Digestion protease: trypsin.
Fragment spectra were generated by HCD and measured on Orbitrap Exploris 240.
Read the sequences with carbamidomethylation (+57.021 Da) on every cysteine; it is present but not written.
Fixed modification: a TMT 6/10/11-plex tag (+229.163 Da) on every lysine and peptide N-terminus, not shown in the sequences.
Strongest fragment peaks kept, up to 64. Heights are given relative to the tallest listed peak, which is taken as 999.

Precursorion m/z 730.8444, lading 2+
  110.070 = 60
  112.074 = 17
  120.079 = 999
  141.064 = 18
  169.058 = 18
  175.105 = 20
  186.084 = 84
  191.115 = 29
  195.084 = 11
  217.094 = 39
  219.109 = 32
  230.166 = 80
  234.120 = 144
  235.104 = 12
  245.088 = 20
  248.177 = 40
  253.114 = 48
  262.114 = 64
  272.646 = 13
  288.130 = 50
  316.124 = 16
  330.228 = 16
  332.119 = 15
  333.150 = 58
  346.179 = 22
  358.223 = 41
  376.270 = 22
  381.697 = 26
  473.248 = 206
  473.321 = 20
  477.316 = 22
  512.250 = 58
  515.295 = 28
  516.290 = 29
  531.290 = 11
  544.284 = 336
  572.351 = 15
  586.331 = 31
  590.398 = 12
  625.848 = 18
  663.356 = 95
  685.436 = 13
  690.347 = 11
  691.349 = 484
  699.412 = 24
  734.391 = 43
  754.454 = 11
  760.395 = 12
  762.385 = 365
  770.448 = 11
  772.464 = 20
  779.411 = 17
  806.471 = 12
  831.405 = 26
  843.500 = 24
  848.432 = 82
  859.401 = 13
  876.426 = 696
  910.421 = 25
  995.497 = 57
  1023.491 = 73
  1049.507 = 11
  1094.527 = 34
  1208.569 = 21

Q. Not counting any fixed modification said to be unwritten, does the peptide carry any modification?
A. No modification to report.

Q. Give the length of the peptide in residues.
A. 11 residues long.

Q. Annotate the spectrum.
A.
- 253.11: y2
- 358.22: b1
- 473.25: b2
- 544.28: b3
- 691.35: b4
- 762.39: b5
- 876.43: b6
- 1023.49: b7
- 1094.53: b8
- 1208.57: b9
- 235.10: y2-H2O
- 859.40: b6-NH3
- 330.23: a1
- 516.29: a3
- 663.36: a4
- 734.39: a5
- 848.43: a6
- 995.50: a7
- 186.08: AN internal
- 191.12: AF-CO internal
- 219.11: AF internal
- 234.12: NF-CO internal
- 262.11: NF internal
- 333.15: FAN internal
- 120.08: Imm-F
- 230.17: tag ion

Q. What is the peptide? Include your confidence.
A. QDAFANFANFS (confidence 99%)

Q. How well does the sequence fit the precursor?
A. The calculated m/z equals 730.8540; accordingly, the error equals -13.2 ppm.